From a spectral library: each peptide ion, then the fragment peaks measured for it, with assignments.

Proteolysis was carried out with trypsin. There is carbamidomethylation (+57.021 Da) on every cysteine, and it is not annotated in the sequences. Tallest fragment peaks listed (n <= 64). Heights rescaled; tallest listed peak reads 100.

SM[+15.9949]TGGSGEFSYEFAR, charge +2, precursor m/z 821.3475
120.08 29 F immonium
126.05 11
129.10 71
130.06 12
130.09 16
136.04 24
136.08 41 Y immonium
143.08 14
147.11 36
154.05 52
159.09 17
171.08 12 b2-64
175.12 38 y1
185.16 29
187.14 15
200.04 18
218.05 12
224.10 15
228.13 12
235.07 73 b2
235.12 28
242.11 52
244.16 23
260.12 12
272.12 17 b3-64
327.20 12
336.12 17 b3
355.20 13
393.22 25 y3
521.27 17
522.26 17 y4
586.30 21
586.79 11
591.28 13
634.82 79
685.33 18 y5
686.31 11
693.33 27
695.30 12 y13-18(2+)
714.39 100
757.34 12
772.36 44 y6
780.34 12
789.35 16
806.41 22
811.90 13
812.40 27
812.89 20
813.37 11
905.50 20
919.43 53 y7
1034.53 32
1035.51 15
1048.47 20 y8
1105.49 53 y9
1171.56 11
1192.52 29 y10
1249.55 37 y11
1268.63 89
1270.62 18
1306.57 65 y12
1407.62 80 y13
1427.73 13
1428.75 13
Certainty: 0.99

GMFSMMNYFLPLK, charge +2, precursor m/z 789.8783
113.07 26
120.08 85 F immonium
129.10 12 y1-18
130.09 9 y1-17
136.08 8 Y immonium
147.11 22 y1
157.13 2
159.09 2
161.07 19 a2
171.11 2
175.12 4
183.15 11 internal-LP-28
185.13 3
187.11 2
189.07 21 b2
201.12 5
207.11 8 internal-FS-28
211.14 11 internal-LP
215.10 2
215.14 3
217.10 3 internal-FS-18
219.08 2 internal-SM
227.08 4
229.12 2
235.11 10 internal-FS
245.13 3
246.09 2 internal-MN
260.20 10 y2
278.11 3 internal-NY
284.12 2
291.12 5
302.34 4
311.14 2 internal-YF
336.14 7 b3
339.24 4 y3-18
348.14 5 internal-MFS-18
357.25 100 y3
366.15 3 internal-MFS
374.15 3
389.13 4
405.16 6 b4-18
409.15 4 internal-MNY
423.17 5 b4
425.18 7 internal-NYF
443.17 3
460.20 4
461.19 4
470.33 23 y4
478.21 4
536.20 2 b5-18
556.22 3 internal-MNYF
617.40 12 y5
627.23 2
669.31 4
757.27 3
774.29 2
780.47 10 y6
781.46 3
894.51 18 y7
1001.42 2
1025.55 28 y8
1156.59 16 y9
1243.62 23 y10
1390.69 6 y11
Certainty: 0.99

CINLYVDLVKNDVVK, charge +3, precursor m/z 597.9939
129.10 15 y1-18
130.07 2
130.09 11 y1-17
133.04 14 a1
136.08 26 Y immonium
147.11 17 y1
155.12 7
159.09 3
161.04 7
175.12 4
183.11 7
187.14 2
200.14 20 internal-IN-28
201.10 6
201.12 4
228.14 15 internal-IN
229.10 11
233.16 4
235.14 4
246.13 100 a2
246.18 6 y2
249.16 4 internal-LY-28
274.12 12 b2
277.15 3 internal-LY
299.14 3
328.19 2 internal-VDL
345.25 2 y3
378.17 3 internal-YVD
388.16 8 b3
391.20 14 internal-NLY
457.24 2
457.78 3 y8(2+)
501.24 5 b4
515.30 4 y9(2+)
556.31 6 y5-18
557.30 1
564.83 7 y10(2+)
574.32 8 y5
644.31 1
646.37 13 y11(2+)
655.38 1
664.31 1 b5
685.36 3
702.41 15 y6
702.91 5 y12(2+)
718.38 3
751.42 6 y13-17(2+)
759.93 20 y13(2+)
765.41 2
777.35 6
784.43 2
801.48 9 y7
802.48 4
827.43 2
870.47 5
890.43 2
914.56 7 y8
1029.59 19 y9
1128.66 13 y10
1130.65 2
1174.61 2
1273.69 2
1291.73 9 y11
1292.71 5
Certainty: 0.99